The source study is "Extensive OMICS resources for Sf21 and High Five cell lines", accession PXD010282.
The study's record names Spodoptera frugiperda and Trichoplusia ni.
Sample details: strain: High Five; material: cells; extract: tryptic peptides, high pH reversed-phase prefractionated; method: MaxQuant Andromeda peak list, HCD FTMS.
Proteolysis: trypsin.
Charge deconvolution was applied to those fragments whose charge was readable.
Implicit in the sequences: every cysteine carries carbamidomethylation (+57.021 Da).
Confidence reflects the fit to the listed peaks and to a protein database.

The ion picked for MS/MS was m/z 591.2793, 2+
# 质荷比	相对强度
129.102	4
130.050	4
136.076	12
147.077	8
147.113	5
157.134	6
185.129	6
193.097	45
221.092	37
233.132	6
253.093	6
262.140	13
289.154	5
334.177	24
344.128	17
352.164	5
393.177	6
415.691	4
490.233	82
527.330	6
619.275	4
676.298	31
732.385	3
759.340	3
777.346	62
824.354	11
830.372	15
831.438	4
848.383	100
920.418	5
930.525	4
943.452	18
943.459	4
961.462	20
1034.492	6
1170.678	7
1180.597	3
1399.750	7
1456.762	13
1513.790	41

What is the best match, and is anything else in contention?
  GYIATGEPMDK | high

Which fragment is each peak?
| m/z | ion |
|---|---|
| 147.113 | y1 |
| 262.140 | y2 |
| 393.177 | y3 |
| 490.233 | y4 |
| 619.275 | y5 |
| 676.298 | y6 |
| 777.346 | y7 |
| 848.383 | y8 |
| 961.462 | y9 |
| 221.092 | b2 |
| 334.177 | b3 |
| 920.418 | b9 |
| 129.102 | y1-H2O |
| 759.340 | y7-H2O |
| 830.372 | y8-H2O |
| 415.691 | y8-H2O 2+ |
| 943.452 | y9-H2O |
| 193.097 | a2 |
| 157.134 | int. IA-CO |
| 185.129 | int. IA |
| 344.128 | int. PMD |
| 136.076 | imm(Y) |